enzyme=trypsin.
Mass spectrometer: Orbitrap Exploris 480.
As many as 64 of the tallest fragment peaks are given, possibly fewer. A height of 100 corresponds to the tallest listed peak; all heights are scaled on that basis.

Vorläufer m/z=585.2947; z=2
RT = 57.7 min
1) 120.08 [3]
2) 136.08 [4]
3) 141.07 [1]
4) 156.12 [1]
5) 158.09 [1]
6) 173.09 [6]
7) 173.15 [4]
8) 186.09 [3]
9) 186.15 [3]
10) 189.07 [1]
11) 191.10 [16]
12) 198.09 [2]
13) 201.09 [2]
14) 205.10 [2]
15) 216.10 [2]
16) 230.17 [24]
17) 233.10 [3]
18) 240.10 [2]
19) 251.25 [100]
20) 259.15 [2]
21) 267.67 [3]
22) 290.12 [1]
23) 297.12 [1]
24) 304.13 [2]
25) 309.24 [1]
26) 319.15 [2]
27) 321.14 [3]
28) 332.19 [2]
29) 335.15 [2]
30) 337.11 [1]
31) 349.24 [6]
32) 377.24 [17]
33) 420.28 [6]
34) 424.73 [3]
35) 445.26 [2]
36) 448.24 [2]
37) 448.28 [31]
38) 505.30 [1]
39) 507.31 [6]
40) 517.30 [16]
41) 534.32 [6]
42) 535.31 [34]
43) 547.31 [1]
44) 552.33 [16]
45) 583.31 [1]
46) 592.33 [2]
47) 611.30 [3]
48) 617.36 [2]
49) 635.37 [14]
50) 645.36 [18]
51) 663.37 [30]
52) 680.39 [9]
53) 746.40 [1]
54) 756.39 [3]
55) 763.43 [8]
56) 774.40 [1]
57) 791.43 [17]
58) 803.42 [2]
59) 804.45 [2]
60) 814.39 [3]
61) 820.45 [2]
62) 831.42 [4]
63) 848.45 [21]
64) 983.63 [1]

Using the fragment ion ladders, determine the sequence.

The precursor m/z of 585.2947 at charge 2+ translates to a neutral mass of 1168.575 Da.

b ions read from the N-terminal end; the starting point is a proton (1.007):
b1 377.24: +376.23 = F with the terminal +229.16
b2 448.28: +71.04 = A
b3 535.31: +87.03 = S
b4 663.37: +128.06 = Q
b5 791.43: +128.06 = Q
b6 848.45: +57.02 = G
Difference between MH+ less water and the last b ion: 303.12 = possibly M(+15.99) + R

So far the sequence reads (+229.16)-FASQQG[gap 303.12], with masses in place of the unread parts.

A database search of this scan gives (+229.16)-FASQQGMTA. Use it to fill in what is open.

303.12 Da is MTA, whose residues add up to 303.125.
Calculated mass 1168.575 Da; observed 1168.575 Da.

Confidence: 0.99
Identified fragments: 120.08 imm. F; 158.09 internal QG-CO; 173.09 y(2)-H2O; 186.09 internal QG; 189.07 internal GM; 191.10 y(2); 198.09 internal SQ-H2O; 205.10 internal MT-CO; 216.10 internal SQ; 230.17 whole tag; 233.10 internal MT; 290.12 internal GMT; 304.13 y(3)-H2O; 349.24 a(1); 377.24 b(1); 420.28 a(2); 448.28 b(2); 507.31 a(3); 517.30 b(3)-H2O; 535.31 b(3); 635.37 a(4); 645.36 b(4)-H2O; 663.37 b(4); 763.43 a(5); 774.40 b(5)-NH3; 791.43 b(5); 820.45 a(6); 831.42 b(6)-NH3; 848.45 b(6)